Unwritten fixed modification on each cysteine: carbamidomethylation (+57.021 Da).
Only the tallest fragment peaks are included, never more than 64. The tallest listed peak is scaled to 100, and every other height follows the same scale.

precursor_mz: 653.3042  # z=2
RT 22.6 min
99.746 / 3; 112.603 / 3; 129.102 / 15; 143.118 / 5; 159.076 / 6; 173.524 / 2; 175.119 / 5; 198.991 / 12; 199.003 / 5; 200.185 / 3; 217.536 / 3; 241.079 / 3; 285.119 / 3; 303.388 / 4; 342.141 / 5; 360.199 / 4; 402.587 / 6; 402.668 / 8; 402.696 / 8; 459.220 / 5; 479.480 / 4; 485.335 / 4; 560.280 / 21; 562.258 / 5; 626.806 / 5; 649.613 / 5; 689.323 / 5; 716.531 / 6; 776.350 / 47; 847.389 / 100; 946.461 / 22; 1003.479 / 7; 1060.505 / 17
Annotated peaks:
159.076: b2
175.119: y1
285.119: b4-H2O
342.141: b5-H2O
360.199: y3
459.220: b6
560.280: y5
689.323: y6
776.350: y7
847.389: y8
946.461: y9
1003.479: y10
1060.505: y11
Rank 1: TGSGGVASEAEANR
Probability correct: 99%
Theoretical neutral mass: 1304.5957 Da; Intensity explained: 70%; Bonds covered: 10 of 13; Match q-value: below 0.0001; Observed mass: 1304.594 Da; Residues the ladder does not order: T1-G2, A10-E11, A12-N13

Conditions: The sample analysed here came from Schistosoma mansoni. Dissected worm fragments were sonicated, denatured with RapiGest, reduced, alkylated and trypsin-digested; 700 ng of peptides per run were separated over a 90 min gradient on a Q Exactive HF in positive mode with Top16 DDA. Experimental condition: material: esophageal fragment of adult worm; time: adult, 45 days after mouse infection. Enzyme: trypsin. Spectrometer: Q Exactive HF.